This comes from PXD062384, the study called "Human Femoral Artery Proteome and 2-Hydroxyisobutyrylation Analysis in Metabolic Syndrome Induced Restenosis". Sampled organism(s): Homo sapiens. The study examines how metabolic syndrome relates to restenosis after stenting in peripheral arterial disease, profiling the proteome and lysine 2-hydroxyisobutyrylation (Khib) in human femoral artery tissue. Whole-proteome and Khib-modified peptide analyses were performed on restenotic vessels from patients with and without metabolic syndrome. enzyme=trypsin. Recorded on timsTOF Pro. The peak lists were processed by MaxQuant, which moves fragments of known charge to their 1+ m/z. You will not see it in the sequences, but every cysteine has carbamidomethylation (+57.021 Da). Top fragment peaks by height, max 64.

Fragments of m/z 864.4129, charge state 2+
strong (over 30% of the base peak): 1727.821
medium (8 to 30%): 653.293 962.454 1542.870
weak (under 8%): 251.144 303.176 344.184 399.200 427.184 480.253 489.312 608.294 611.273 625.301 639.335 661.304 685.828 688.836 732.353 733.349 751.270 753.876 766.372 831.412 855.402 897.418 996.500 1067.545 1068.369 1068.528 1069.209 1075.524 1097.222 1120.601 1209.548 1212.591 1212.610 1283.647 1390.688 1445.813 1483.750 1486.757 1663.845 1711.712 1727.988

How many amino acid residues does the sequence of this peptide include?
Its length is 15 residues.

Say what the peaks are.
303.176 y2 +QR, 661.304 y5 +GWD, 732.353 y6 +A, 831.412 y7 +V, 962.454 y8 +M, 1075.524 y9 +L, 1212.591 y10 +H, 1283.647 y11 +A, 685.828 y12++ +S, 1483.750 y13 +L, 653.293 b6, 766.372 b7 +L, 897.418 b8 +M, 996.500 b9 +V, 427.184 b4-H2O, 855.402 parent-H2O++, 1727.821 parent

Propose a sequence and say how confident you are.
EDLSAHLMVAGWDQR, 0.99

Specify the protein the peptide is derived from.
Proteasome subunit beta type-9 (PSMB9, P28065), residues 112 to 126.